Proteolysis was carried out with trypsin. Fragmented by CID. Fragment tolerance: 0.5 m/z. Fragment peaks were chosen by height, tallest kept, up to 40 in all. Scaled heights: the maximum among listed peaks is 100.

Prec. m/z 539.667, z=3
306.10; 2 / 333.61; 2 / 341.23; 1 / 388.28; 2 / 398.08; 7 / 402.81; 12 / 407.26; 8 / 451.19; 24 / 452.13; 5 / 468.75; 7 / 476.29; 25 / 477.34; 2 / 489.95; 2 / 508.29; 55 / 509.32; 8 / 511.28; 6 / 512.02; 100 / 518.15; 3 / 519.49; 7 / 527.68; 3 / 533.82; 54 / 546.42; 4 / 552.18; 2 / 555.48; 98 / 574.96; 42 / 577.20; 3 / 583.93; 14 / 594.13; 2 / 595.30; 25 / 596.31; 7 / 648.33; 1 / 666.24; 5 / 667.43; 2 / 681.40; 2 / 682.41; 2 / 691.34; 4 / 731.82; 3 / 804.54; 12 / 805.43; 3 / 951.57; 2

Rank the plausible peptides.
(+304.21)-TTALIFASGK(+304.21), very high

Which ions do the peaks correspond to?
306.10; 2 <?> / 333.61; 2 <?> / 341.23; 1 <?> / 388.28; 2 <?> / 398.08; 7 <?> / 402.81; 12 <b5++> / 407.26; 8 <y5++> / 451.19; 24 <y1> / 452.13; 5 <y1 13C> / 468.75; 7 <?> / 476.29; 25 <b6++> / 477.34; 2 <?> / 489.95; 2 <?> / 508.29; 55 <y2> / 509.32; 8 <y2 13C> / 511.28; 6 <?> / 512.02; 100 <b7++> / 518.15; 3 <?> / 519.49; 7 <?> / 527.68; 3 <?> / 533.82; 54 <prec-H2O+++> / 546.42; 4 <b8-H2O++> / 552.18; 2 <?> / 555.48; 98 <b8++> / 574.96; 42 <b9-H2O++> / 577.20; 3 <y3-H2O> / 583.93; 14 <b9++> / 594.13; 2 <?> / 595.30; 25 <y3> / 596.31; 7 <y3 13C> / 648.33; 1 <?> / 666.24; 5 <y4> / 667.43; 2 <y4 13C> / 681.40; 2 <?> / 682.41; 2 <?> / 691.34; 4 <b4> / 731.82; 3 <?> / 804.54; 12 <b5> / 805.43; 3 <b5 13C> / 951.57; 2 <b6>

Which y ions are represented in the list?
y1, y2, y3, y4 and y5.

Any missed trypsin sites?
There are none.